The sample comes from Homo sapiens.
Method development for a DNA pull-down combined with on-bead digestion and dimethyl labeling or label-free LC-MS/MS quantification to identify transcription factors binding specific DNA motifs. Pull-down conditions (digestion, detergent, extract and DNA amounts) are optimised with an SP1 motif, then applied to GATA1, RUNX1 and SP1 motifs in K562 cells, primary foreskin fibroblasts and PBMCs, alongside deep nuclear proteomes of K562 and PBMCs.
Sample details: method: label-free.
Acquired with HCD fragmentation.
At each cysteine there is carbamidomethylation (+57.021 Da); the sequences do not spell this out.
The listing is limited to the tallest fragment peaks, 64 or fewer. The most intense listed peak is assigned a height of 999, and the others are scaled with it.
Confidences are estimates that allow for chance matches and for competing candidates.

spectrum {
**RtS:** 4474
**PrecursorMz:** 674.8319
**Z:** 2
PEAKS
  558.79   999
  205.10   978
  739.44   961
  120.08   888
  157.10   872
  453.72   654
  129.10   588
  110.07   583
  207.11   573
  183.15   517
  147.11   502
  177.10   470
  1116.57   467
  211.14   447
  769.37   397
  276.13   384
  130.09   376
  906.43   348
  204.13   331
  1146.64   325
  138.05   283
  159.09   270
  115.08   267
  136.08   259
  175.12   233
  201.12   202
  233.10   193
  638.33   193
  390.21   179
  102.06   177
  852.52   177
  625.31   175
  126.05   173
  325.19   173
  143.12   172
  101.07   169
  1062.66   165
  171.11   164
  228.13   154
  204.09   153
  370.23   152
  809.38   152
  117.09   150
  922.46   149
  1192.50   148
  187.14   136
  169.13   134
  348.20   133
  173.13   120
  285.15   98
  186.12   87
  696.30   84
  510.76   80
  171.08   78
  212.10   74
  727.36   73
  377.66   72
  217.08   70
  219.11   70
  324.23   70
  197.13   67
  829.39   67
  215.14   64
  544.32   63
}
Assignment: TMPLHMTFWGK
Conf.: firm
Close rivals: n/a
Elemental formula: C63H93N15O14S2; Theoretical neutral mass: 1347.6468 Da; Error: +1.8 ppm; From protein: Helicase-like transcription factor (HLTF, Q14527); Residues: 143-153; Taxon: Homo sapiens; Residues whose order the peaks leave open: T1-M2, P3-L4, T7-F8
Annotation: 110.07 [H immonium] | 120.08 [F immonium] | 129.10 [y1-18] | 130.09 [y1-17] | 147.11 [y1] | 159.09 [W immonium] | 183.15 [internal PL-28] | 186.12 [y2-18] | 204.13 [y2] | 205.10 [a2] | 211.14 [internal PL] | 233.10 [b2] | 348.20 [internal PLH] | 390.21 [y3] | 453.72 [y7^2] | 558.79 [y9^2] | 638.33 [y5] | 727.36 [internal PLHMTF] | 769.37 [y6] | 906.43 [y7] | 1116.57 [y9]